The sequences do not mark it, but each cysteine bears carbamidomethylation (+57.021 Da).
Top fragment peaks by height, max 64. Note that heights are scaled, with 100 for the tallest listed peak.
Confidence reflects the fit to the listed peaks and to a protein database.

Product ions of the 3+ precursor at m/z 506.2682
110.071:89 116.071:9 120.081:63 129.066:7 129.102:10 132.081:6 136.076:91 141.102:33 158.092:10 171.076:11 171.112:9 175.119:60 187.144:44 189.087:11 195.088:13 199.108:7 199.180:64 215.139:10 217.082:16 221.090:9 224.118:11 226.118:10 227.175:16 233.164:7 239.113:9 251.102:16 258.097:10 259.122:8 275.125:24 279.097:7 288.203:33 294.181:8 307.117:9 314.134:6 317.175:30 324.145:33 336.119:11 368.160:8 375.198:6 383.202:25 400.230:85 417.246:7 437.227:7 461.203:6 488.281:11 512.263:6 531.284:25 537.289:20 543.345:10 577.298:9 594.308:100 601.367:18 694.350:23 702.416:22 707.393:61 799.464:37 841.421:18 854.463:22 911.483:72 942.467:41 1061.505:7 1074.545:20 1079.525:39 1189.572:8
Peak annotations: 175.119 y(1)+ +R | 400.230 y(3)+ +PQ | 537.289 y(4)+ +H | 594.308 y(5)+ +G | 707.393 y(6)+ +I | 854.463 y(7)+ +F | 911.483 y(8)+ +G | 1074.545 y(9)+ +Y | 1189.572 y(10)+ +D | 227.175 b(2)+ +IL | 158.092 y(1)-NH3+ | 383.202 y(3)-NH3+ | 199.180 a(2)+ | 171.112 int(IG) | 187.144 int(LT-CO) | 189.087 int(TD-CO) | 195.088 int(GH) | 215.139 int(LT) | 217.082 int(TD) | 221.090 int(YG) | 226.118 int(PQ) | 251.102 int(DY-CO) | 279.097 int(DY) | 336.119 int(DYG) | 368.160 int(YGF) | 110.071 imm(H) | 120.081 imm(F) | 136.076 imm(Y)
Peptide matches:
  ILTDYGFIGHPQR 99%
Formula: C70H105N19O19; Monoisotopic mass: 1515.7834 Da; Error: -0.4 ppm; Matched intensity: 63%; Cleavages seen: 10 of 12; Protein match: NADH dehydrogenase [ubiquinone] iron-sulfur protein 3, mitochondrial (A0A3Q0KJ51); Species: Schistosoma mansoni; Observed mass: 1515.783 Da

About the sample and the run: The biological material was derived from Schistosoma mansoni. The enzyme used for digestion was trypsin.